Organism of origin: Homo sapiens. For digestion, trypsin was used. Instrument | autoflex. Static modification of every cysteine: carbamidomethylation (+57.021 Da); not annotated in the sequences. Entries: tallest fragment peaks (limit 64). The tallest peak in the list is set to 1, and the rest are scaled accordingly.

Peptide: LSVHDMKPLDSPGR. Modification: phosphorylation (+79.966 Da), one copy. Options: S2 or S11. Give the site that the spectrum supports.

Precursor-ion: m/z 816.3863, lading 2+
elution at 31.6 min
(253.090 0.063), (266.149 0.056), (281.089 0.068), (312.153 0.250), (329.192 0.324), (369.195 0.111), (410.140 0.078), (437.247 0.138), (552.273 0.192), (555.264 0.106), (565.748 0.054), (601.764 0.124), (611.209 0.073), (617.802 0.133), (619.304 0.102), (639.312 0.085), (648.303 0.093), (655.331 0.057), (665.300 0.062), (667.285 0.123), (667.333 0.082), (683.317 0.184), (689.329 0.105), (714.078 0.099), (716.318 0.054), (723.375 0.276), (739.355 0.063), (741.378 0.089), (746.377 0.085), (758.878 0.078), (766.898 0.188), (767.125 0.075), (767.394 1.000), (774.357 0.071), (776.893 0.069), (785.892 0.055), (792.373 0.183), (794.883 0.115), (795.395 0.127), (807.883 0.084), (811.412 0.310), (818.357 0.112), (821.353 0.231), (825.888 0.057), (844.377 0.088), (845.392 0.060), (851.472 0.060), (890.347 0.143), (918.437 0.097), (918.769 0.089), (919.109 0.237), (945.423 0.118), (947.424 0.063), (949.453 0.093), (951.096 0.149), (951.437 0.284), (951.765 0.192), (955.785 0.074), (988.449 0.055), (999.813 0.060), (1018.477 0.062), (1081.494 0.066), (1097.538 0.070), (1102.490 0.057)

The residue carrying it is S11: LSVHDMKPLDS(+79.97)PGR. S11, not S2, is consistent with b5 at 552.273, b7 at 811.412 and y7 at 821.353.

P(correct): 0.99
Annotation:
int. HD 253.090
y3 329.192
b4 437.247
b5 552.273
y5 611.209
y11-H3PO4^2 617.802
b6-H2O 665.300
y12-H3PO4^2 667.333
b6 683.317
y12^2 716.318
y7-H3PO4 723.375
precursor-H3PO4^2 767.394
precursor-NH3^2 807.883
b7 811.412
y7 821.353
y8-H3PO4 851.472
y8 949.453
y10-H3PO4 1097.538